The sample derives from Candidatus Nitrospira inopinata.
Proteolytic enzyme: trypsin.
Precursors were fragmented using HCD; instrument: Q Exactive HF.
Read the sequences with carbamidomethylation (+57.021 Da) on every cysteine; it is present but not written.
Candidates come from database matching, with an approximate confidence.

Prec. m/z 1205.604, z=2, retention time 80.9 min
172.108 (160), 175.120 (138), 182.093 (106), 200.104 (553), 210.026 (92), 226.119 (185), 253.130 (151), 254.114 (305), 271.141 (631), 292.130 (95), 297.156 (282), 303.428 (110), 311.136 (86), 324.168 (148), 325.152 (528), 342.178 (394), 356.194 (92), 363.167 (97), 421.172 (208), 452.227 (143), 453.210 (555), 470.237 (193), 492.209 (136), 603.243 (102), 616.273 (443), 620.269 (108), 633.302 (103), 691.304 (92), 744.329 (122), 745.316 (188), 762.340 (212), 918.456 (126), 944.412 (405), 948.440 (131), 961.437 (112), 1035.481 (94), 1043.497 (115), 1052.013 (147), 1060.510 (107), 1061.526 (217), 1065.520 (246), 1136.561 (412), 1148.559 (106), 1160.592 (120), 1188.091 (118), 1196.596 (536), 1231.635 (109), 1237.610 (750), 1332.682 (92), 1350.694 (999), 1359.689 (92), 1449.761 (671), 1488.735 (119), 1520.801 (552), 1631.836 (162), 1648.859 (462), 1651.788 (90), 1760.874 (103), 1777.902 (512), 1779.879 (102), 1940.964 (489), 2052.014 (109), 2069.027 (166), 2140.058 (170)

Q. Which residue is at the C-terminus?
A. Alanine (A)

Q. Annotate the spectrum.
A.
- 1350.69: y12
- 1237.61: y11
- 1449.76: y13
- 271.14: b3
- 453.21: b5-NH3
- 200.10: b2
- 1520.80: y14
- 1196.60: precursor-H2O²⁺
- 325.15: b4-NH3
- 1777.90: b16
- 1940.96: y17
- 1648.86: b15
- 616.27: b6-NH3
- 1136.56: y10
- 944.41: b9-NH3
- 342.18: b4
- 254.11: b3-NH3
- 1065.52: y9
- 1061.53: y19-H2O²⁺
- 762.34: b7
- 421.17: internal QYE
- 470.24: b5
- 745.32: b7-NH3
- 2140.06: y19
- 2069.03: y18
- 1631.84: b15-NH3
- 172.11: a2
- 253.13: b3-H2O
- 324.17: b4-H2O
- 1052.01: b19-H2O²⁺
- 452.23: b5-H2O
- 492.21: internal AQYE
- 918.46: y8
- 744.33: b7-H2O
- 961.44: b9
- 2052.01: y18-NH3
- 1060.51: b10
- 182.09: b2-H2O
- 633.30: b6
- 1760.87: b16-NH3
- 363.17: internal AQY
- 292.13: internal QY
- 1332.68: y12-H2O

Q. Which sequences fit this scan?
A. QAAAQYEQAVLTAFREVEDSLA (near certain, 99%)

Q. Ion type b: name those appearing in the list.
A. b2, b3, b4, b5, b6, b7, b9, b10, b15 and b16.